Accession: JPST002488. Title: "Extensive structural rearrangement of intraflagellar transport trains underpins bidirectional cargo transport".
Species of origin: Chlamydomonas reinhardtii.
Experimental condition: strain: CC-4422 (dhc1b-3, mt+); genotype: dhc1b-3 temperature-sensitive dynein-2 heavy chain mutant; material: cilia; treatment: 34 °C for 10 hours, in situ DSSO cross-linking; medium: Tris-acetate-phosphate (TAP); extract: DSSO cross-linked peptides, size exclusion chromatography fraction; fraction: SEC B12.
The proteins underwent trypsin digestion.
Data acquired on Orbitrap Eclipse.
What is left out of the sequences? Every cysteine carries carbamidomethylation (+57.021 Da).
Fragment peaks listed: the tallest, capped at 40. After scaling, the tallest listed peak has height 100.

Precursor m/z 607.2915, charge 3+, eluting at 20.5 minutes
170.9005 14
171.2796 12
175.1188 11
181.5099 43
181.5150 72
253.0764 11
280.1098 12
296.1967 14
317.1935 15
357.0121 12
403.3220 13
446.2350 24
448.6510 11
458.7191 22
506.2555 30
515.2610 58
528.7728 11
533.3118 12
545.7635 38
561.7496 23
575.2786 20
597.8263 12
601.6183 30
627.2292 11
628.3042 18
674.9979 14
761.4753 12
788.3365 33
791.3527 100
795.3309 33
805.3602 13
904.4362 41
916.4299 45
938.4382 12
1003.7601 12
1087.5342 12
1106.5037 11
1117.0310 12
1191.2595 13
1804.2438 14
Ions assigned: 175.1188 -> y1; 317.1935 -> y3; 446.2350 -> y4; 575.2786 -> y5; 791.3527 -> y7; 904.4362 -> y8; 628.3042 -> b5; 788.3365 -> b6; 916.4299 -> b7; 458.7191 -> b7++; 515.2610 -> b8++; 506.2555 -> b8-H2O++; 601.6183 -> precursor-NH3+++
Interpretation: INRDECKISEEEAAR (prob. 0.99)
Modified residues: only the fixed ones; Molecular formula: C72H122N24O29S; Precursor mass error: -0.2 ppm; Cleavages seen: 8 of 14; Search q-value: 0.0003; Source protein: LsmAD domain-containing protein (CHLRE_01g063997v5, A0A2K3E8H7); Protein positions: 219-233; Neutral mass: 1818.853 Da